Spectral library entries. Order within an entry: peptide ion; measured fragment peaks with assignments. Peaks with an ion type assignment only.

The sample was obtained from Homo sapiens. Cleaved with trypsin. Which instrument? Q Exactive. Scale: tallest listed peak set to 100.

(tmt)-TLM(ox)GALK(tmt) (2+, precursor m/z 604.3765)
719.386 : 58 b5
617.414 : 33 y4
591.331 : 34 b3
489.356 : 36 y2
376.273 : 56 y1
230.169 : 100 intact tag
ID confidence: high, 90%